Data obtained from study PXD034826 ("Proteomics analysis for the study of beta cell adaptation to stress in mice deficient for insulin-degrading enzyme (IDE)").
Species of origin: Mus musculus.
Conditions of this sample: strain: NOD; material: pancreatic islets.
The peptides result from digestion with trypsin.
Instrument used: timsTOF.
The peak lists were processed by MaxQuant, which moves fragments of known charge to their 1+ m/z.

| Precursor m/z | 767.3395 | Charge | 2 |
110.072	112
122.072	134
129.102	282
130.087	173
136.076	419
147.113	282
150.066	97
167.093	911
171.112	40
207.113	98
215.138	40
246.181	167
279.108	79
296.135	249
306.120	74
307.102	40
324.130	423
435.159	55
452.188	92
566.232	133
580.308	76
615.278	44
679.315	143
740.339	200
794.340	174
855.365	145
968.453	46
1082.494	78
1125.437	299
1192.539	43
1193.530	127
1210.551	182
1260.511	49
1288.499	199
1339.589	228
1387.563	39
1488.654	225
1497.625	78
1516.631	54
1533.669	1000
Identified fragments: 147.113 y(1) +K | 246.181 y(2) +V | 580.308 y(6) | 740.339 y(7) +C[Carbamidomethyl] | 855.365 y(8) +D | 968.453 y(9) +I | 1082.494 y(10) +N | 1210.551 y(11) +Q | 1339.589 y(12) +E | 324.130 b(2) +[Carbamidomethyl]-HE | 452.188 b(3) +Q | 566.232 b(4) +N | 679.315 b(5) +I | 794.340 b(6) +D | 1125.437 b(10) | 1288.499 b(11) +Y | 1387.563 b(12) +V | 129.102 y(1)-H2O | 130.087 y(1)-NH3 | 1192.539 y(11)-H2O | 1193.530 y(11)-NH3 | 306.120 b(2)-H2O | 435.159 b(3)-NH3 | 167.093 a(1) | 296.135 a(2) | 1260.511 a(11) | 1533.669 precursor | 110.072 imm H | 136.076 imm Y
Peptide matches:
- [Carbamidomethyl]-HEQNIDC[Carbamidomethyl]GGGYVK - 50%
- H[Carbamidomethyl]EQNIDC[Carbamidomethyl]GGGYVK - 35%
- something unlisted - 15%
The site of the modification is ambiguous.